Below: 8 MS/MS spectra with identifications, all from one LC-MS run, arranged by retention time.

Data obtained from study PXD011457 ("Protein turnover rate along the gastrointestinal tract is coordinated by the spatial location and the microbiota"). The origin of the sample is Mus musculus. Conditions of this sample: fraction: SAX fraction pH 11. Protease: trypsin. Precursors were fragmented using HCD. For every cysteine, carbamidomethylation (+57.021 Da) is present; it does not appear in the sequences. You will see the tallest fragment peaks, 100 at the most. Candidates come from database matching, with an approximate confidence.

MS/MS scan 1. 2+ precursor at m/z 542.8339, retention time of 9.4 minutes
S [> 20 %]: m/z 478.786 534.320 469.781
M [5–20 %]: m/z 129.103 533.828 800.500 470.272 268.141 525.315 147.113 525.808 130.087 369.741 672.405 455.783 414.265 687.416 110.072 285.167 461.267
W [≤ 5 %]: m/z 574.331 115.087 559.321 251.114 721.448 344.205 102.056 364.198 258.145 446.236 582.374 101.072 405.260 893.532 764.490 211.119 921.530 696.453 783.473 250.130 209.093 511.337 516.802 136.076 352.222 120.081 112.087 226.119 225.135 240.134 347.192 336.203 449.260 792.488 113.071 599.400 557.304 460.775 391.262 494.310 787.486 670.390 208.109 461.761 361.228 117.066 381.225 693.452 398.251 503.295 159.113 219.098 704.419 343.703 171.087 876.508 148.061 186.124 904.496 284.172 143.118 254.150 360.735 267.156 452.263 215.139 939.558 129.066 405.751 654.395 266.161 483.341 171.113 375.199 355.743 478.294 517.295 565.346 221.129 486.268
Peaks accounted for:
| m/z | ion |
|---|---|
| 147.113 | y1 |
| 347.192 | y3 |
| 503.295 | y4 |
| 574.331 | y5 |
| 687.416 | y6 |
| 800.500 | y7 |
| 285.167 | b2 |
| 398.251 | b3 |
| 511.337 | b4 |
| 582.374 | b5 |
| 369.741 | b6^2+ |
| 405.260 | b7^2+ |
| 469.781 | b8^2+ |
| 129.103 | y1-H2O |
| 130.087 | y1-NH3 |
| 258.145 | y2-H2O |
| 486.268 | y4-NH3 |
| 557.304 | y5-NH3 |
| 670.390 | y6-NH3 |
| 783.473 | y7-NH3 |
| 267.156 | b2-H2O |
| 268.141 | b2-NH3 |
| 381.225 | b3-NH3 |
| 494.310 | b4-NH3 |
| 565.346 | b5-NH3 |
| 721.448 | b6-NH3 |
| 360.735 | b6-H2O^2+ |
| 361.228 | b6-NH3^2+ |
| 792.488 | b7-NH3 |
| 921.530 | b8-NH3 |
| 460.775 | b8-H2O^2+ |
| 461.267 | b8-NH3^2+ |
| 101.072 | a1 |
| 483.341 | a4 |
| 533.828 | p-H2O^2+ |
| 534.320 | p-NH3^2+ |
| 102.056 | Imm-E |
| 112.087 | Imm-R-NH3 |
Likeliest peptide: QRLLARAEK, probability 99%
Modified residues: none
Backbone bonds with an ion: 7 of 8
Taxon: Mus musculus
Observed mass: 1083.653 Da

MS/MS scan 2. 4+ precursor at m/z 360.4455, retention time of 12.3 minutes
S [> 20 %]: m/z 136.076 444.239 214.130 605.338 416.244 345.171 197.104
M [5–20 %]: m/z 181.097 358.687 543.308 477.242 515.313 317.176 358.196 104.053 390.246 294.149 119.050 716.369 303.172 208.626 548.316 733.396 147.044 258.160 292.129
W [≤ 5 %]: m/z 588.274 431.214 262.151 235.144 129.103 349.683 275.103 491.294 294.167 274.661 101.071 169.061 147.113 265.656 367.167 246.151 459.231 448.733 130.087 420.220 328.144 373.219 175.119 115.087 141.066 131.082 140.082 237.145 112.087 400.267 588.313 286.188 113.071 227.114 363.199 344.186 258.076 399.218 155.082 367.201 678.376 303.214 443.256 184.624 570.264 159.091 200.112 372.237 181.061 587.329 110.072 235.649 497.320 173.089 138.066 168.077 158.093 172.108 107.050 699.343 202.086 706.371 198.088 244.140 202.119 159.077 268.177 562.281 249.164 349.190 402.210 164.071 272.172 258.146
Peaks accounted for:
| m/z | ion |
|---|---|
| 147.113 | y1 |
| 303.214 | y2 |
| 390.246 | y3 |
| 491.294 | y4 |
| 246.151 | y4^2+ |
| 548.316 | y5 |
| 274.661 | y5^2+ |
| 605.338 | y6 |
| 303.172 | y6^2+ |
| 733.396 | y7 |
| 367.201 | y7^2+ |
| 448.733 | y8^2+ |
| 214.130 | b2 |
| 345.171 | b3 |
| 173.089 | b3^2+ |
| 444.239 | b4 |
| 543.308 | b5 |
| 706.371 | b6 |
| 129.103 | y1-H2O |
| 130.087 | y1-NH3 |
| 286.188 | y2-NH3 |
| 372.237 | y3-H2O |
| 373.219 | y3-NH3 |
| 237.145 | y4-H2O^2+ |
| 265.656 | y5-H2O^2+ |
| 587.329 | y6-H2O |
| 588.313 | y6-NH3 |
| 294.167 | y6-H2O^2+ |
| 716.369 | y7-NH3 |
| 358.196 | y7-H2O^2+ |
| 358.687 | y7-NH3^2+ |
| 197.104 | b2-NH3 |
| 328.144 | b3-NH3 |
| 317.176 | a3 |
| 416.244 | a4 |
| 515.313 | a5 |
| 678.376 | a6 |
| 131.082 | int GT-CO |
| 141.066 | int GT-H2O |
| 159.077 | int GT |
| 244.140 | int SR |
| 292.129 | int YQ |
| 402.210 | int GTSR |
| 101.071 | Imm-Q |
| 104.053 | Imm-M |
| 112.087 | Imm-R-NH3 |
| 136.076 | Imm-Y |
Likeliest peptide: GRMVVYQGGTSRK, probability 99%
Modified residues: none
Backbone bonds with an ion: 11 of 12
Taxon: Mus musculus
Observed mass: 1437.753 Da

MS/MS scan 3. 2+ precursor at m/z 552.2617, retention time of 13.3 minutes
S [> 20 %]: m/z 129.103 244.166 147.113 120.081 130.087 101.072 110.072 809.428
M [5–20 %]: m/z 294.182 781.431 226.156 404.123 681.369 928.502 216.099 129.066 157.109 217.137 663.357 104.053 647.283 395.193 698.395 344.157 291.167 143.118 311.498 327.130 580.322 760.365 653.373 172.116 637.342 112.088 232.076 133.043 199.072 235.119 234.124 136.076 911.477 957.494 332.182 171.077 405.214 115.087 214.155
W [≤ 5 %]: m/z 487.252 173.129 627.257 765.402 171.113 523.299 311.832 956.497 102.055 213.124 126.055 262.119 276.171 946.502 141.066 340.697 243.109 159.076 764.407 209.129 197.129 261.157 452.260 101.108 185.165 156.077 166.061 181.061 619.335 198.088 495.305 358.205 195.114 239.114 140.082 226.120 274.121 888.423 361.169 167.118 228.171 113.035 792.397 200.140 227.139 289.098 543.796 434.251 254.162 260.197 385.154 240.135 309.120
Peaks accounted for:
| m/z | ion |
|---|---|
| 147.113 | y1 |
| 244.166 | y2 |
| 487.252 | y5 |
| 647.283 | y6 |
| 760.365 | y7 |
| 888.423 | y8 |
| 216.099 | b2 |
| 344.157 | b3 |
| 129.103 | y1-H2O |
| 130.087 | y1-NH3 |
| 226.156 | y2-H2O |
| 227.139 | y2-NH3 |
| 198.088 | b2-H2O |
| 199.072 | b2-NH3 |
| 327.130 | b3-NH3 |
| 289.098 | int CAG |
| 404.123 | int CAGD |
| 101.072 | Imm-Q |
| 101.108 | Imm-K |
| 133.043 | Imm-C(cam) |
Likeliest peptide: TNQICAGDPK, probability 99%
Modified residues: only the fixed ones
Backbone bonds with an ion: 6 of 9
Taxon: Mus musculus
Observed mass: 1102.509 Da
Looks chimeric with: RPPTAGTQFK [z=2] - b2 254.162, y2 294.182, b4 452.260, b5 523.299, b6 580.322, b7 681.369, b8 809.428, y9 946.502, b9 956.497

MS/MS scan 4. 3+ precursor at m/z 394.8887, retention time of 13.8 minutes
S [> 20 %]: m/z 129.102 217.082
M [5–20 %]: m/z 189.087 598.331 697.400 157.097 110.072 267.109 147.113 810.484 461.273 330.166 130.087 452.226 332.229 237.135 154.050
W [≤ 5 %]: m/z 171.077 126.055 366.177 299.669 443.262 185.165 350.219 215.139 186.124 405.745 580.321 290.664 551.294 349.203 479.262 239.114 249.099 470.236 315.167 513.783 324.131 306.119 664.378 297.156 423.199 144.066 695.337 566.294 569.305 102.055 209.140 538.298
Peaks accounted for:
| m/z | ion |
|---|---|
| 147.113 | y1 |
| 332.229 | y3 |
| 461.273 | y4 |
| 598.331 | y5 |
| 299.669 | y5^2+ |
| 697.400 | y6 |
| 349.203 | y6^2+ |
| 810.484 | y7 |
| 405.745 | y7^2+ |
| 513.783 | y9^2+ |
| 157.097 | b2 |
| 130.087 | y1-NH3 |
| 443.262 | y4-H2O |
| 580.321 | y5-H2O |
| 290.664 | y5-H2O^2+ |
| 129.102 | a2 |
| 186.124 | int GK |
| 189.087 | int SE-CO |
| 209.140 | int VH-CO |
| 217.082 | int SE |
| 237.135 | int VH |
| 239.114 | int HE-CO |
| 249.099 | int HE-H2O |
| 267.109 | int HE |
| 297.156 | int EGK-H2O |
| 306.119 | int HEG-H2O |
| 315.167 | int EGK |
| 324.131 | int HEG |
| 330.166 | int SEI |
| 350.219 | int IVH |
| 366.177 | int VHE |
| 423.199 | int VHEG |
| 452.226 | int HEGK |
| 479.262 | int EIVH |
| 102.055 | Imm-E |
| 110.072 | Imm-H |
Likeliest peptide: GVSEIVHEGKK, probability 99%
Modified residues: none
Backbone bonds with an ion: 7 of 10
Taxon: Mus musculus
Observed mass: 1181.644 Da

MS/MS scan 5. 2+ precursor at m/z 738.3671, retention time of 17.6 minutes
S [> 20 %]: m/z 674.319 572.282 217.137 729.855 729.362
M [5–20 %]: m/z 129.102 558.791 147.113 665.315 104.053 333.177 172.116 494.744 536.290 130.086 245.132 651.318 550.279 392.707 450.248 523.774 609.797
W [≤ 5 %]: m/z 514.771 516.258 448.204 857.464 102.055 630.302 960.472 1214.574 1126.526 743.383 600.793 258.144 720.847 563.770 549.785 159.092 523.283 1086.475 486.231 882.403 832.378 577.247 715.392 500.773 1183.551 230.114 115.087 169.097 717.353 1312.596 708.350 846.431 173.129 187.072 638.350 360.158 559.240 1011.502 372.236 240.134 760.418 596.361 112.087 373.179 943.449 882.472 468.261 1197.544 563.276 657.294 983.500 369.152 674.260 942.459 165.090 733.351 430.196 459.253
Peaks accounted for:
| m/z | ion |
|---|---|
| 147.113 | y1 |
| 333.177 | y3 |
| 448.204 | y4 |
| 577.247 | y5 |
| 733.351 | y6 |
| 846.431 | y7 |
| 960.472 | y8 |
| 558.791 | y9^2+ |
| 245.132 | b2 |
| 360.158 | b3 |
| 516.258 | b4 |
| 630.302 | b5 |
| 743.383 | b6 |
| 450.248 | b7^2+ |
| 514.771 | b8^2+ |
| 572.282 | b9^2+ |
| 600.793 | b10^2+ |
| 665.315 | b11^2+ |
| 129.102 | y1-H2O |
| 130.086 | y1-NH3 |
| 258.144 | y2-H2O |
| 430.196 | y4-H2O |
| 559.240 | y5-H2O |
| 942.459 | y8-H2O |
| 943.449 | y8-NH3 |
| 549.785 | y9-H2O^2+ |
| 550.279 | y9-NH3^2+ |
| 1214.574 | y10-NH3 |
| 1011.502 | b8-NH3 |
| 1126.526 | b9-NH3 |
| 563.276 | b9-H2O^2+ |
| 563.770 | b9-NH3^2+ |
| 1183.551 | b10-NH3 |
| 1312.596 | b11-NH3 |
| 217.137 | a2 |
| 715.392 | a6 |
| 729.362 | p-H2O^2+ |
| 729.855 | p-NH3^2+ |
| 187.072 | int GE |
| 102.055 | Imm-E |
| 104.053 | Imm-M |
| 112.087 | Imm-R-NH3 |
Likeliest peptide: MIDRNLREDGEK, probability 99%
Modified residues: none
Backbone bonds with an ion: 10 of 11
Observed mass: 1474.720 Da

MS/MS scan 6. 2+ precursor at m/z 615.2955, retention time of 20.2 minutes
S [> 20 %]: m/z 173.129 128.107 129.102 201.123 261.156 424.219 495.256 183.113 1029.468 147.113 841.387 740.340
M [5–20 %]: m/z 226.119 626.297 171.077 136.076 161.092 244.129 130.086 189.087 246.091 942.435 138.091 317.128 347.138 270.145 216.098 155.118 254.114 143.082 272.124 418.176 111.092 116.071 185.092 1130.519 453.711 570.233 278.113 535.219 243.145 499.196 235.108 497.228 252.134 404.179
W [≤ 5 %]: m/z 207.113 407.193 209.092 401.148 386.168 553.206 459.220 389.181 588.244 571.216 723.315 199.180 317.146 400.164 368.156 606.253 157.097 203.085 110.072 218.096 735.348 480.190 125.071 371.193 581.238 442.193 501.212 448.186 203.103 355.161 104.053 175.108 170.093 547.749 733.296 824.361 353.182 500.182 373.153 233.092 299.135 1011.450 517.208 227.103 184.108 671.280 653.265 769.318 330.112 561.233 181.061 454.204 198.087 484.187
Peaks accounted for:
| m/z | ion |
|---|---|
| 147.113 | y1 |
| 261.156 | y2 |
| 424.219 | y3 |
| 495.256 | y4 |
| 626.297 | y5 |
| 740.340 | y6 |
| 841.387 | y7 |
| 942.435 | y8 |
| 1029.468 | y9 |
| 1130.519 | y10 |
| 201.123 | b2 |
| 129.102 | y1-H2O |
| 130.086 | y1-NH3 |
| 243.145 | y2-H2O |
| 244.129 | y2-NH3 |
| 407.193 | y3-NH3 |
| 723.315 | y6-NH3 |
| 824.361 | y7-NH3 |
| 1011.450 | y9-H2O |
| 183.113 | b2-H2O |
| 270.145 | b3-H2O |
| 371.193 | b4-H2O |
| 173.129 | a2 |
| 161.092 | int TS-CO |
| 171.077 | int TS-H2O |
| 175.108 | int TT-CO |
| 185.092 | int TT-H2O |
| 189.087 | int TS |
| 198.087 | int TN-H2O |
| 203.085 | int MA |
| 203.103 | int TT |
| 207.113 | int AY-CO |
| 216.098 | int TN |
| 218.096 | int NM-CO |
| 235.108 | int AY |
| 246.091 | int NM |
| 278.113 | int YN |
| 299.135 | int TTN-H2O |
| 317.128 | int NMA |
| 317.146 | int TTN |
| 347.138 | int TNM |
| 404.179 | int STTN |
| 418.176 | int TNMA |
| 448.186 | int TTNM |
| 480.190 | int NMAY |
| 104.053 | Imm-M |
| 136.076 | Imm-Y |
Likeliest peptide: VTSTTNMAYNK, probability 99%
Modified residues: none
Backbone bonds with an ion: 10 of 10
Taxon: Mus musculus
Observed mass: 1228.576 Da

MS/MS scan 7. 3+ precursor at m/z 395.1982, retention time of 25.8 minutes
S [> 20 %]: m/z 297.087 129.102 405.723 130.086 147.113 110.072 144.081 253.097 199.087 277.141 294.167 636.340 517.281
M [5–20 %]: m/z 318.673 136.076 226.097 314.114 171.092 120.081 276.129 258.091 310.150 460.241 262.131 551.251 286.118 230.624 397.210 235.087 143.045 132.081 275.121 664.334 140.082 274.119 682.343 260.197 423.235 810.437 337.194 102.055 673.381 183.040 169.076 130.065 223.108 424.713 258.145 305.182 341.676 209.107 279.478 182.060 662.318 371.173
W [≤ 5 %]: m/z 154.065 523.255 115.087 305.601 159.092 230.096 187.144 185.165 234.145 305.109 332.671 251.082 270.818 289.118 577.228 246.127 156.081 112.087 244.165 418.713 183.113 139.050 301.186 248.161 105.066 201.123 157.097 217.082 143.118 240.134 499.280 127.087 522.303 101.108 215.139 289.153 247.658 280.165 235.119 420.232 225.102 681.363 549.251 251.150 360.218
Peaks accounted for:
| m/z | ion |
|---|---|
| 147.113 | y1 |
| 248.161 | y2 |
| 460.241 | y4 |
| 230.624 | y4^2+ |
| 664.334 | y6 |
| 332.671 | y6^2+ |
| 129.102 | y1-H2O |
| 130.086 | y1-NH3 |
| 101.108 | Imm-K |
| 120.081 | Imm-F |
Likeliest peptide: QFFPFGDPTK, probability 90%
Modified residues: none
Backbone bonds with an ion: 4 of 9
Taxon: Mus musculus
Observed mass: 1182.573 Da
Looks chimeric with: TAHIVLEDGTK [z=3] - y3 305.182, b3 310.150, b4 423.235, b5 522.303, y5 549.251

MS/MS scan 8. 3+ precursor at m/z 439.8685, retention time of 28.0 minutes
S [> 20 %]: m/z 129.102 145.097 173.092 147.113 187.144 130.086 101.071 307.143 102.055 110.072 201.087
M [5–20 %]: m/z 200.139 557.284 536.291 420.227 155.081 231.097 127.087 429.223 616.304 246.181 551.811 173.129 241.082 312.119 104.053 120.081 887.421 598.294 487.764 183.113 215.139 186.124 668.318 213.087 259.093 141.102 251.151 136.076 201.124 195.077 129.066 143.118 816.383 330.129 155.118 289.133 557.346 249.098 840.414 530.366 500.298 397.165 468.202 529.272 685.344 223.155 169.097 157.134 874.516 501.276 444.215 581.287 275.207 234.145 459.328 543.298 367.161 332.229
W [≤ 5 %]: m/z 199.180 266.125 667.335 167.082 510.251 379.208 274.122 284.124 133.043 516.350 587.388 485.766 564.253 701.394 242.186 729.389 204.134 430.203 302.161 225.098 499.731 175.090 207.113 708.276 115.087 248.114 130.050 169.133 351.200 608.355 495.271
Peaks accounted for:
| m/z | ion |
|---|---|
| 147.113 | y1 |
| 307.143 | y2 |
| 420.227 | y3 |
| 557.284 | y4 |
| 685.344 | y5 |
| 816.383 | y6 |
| 887.421 | y7 |
| 444.215 | y7^2+ |
| 173.092 | b2 |
| 129.102 | y1-H2O |
| 130.086 | y1-NH3 |
| 289.133 | y2-H2O |
| 668.318 | y5-NH3 |
| 499.731 | y8-H2O^2+ |
| 564.253 | y9-H2O^2+ |
| 155.081 | b2-H2O |
| 284.124 | b3-H2O |
| 145.097 | a2 |
| 312.119 | int AEE-H2O |
| 330.129 | int AEE |
| 379.208 | int QHI |
| 397.165 | int MQH |
| 468.202 | int AMQH |
| 510.251 | int MQHI |
| 101.071 | Imm-Q |
| 102.055 | Imm-E |
| 104.053 | Imm-M |
| 110.072 | Imm-H |
| 133.043 | Imm-C(cam) |
Likeliest peptide: TAEEAMQHICK, probability 99%
Modified residues: only the fixed ones
Backbone bonds with an ion: 8 of 10
Taxon: Mus musculus
Observed mass: 1316.584 Da